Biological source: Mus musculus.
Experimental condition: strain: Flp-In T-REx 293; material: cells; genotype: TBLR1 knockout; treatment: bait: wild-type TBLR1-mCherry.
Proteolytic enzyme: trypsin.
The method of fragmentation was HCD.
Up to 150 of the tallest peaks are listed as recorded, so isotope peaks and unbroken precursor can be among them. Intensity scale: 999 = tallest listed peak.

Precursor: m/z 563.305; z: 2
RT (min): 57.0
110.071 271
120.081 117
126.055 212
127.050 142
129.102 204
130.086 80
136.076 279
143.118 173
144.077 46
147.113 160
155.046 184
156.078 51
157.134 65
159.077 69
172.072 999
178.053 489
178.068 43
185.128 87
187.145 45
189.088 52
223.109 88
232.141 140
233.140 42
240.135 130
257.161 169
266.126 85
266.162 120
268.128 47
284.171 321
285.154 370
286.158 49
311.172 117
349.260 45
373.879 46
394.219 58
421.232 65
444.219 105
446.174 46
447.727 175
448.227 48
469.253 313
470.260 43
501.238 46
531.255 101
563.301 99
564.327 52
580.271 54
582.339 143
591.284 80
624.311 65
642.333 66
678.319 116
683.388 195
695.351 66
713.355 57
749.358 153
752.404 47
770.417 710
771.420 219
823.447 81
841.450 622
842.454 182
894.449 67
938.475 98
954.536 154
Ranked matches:
  GNLASTLGQHK (99%)
Chemical formula: C47H80N16O16; Explained intensity: 64%; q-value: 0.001; Measured neutral mass: 1124.595 Da; Peptide ends: one end was not made by the enzyme; Order not fixed by the main ion series: G1-N2, G8-Q9
Assigned peaks: 147.113 = y1, 284.171 = y2, 469.253 = y4, 582.339 = y5, 683.388 = y6, 770.417 = y7, 841.450 = y8, 421.232 = y8 2+, 954.536 = y9, 172.072 = b2, 285.154 = b3, 129.102 = y1-H2O, 130.086 = y1-NH3, 266.162 = y2-H2O, 394.219 = y3-H2O, 752.404 = y7-H2O, 823.447 = y8-H2O, 155.046 = b2-NH3, 268.128 = b3-NH3, 144.077 = a2, 257.161 = a3, 563.301 = parent 2+, 157.134 = int(LA-CO), 159.077 = int(AS), 185.128 = int(LA), 189.088 = int(ST), 266.126 = int(QH), 110.071 = Imm-H, 286.158 = b3 isotope, 470.260 = y4 isotope, 771.420 = y7 isotope, 842.454 = y8 isotope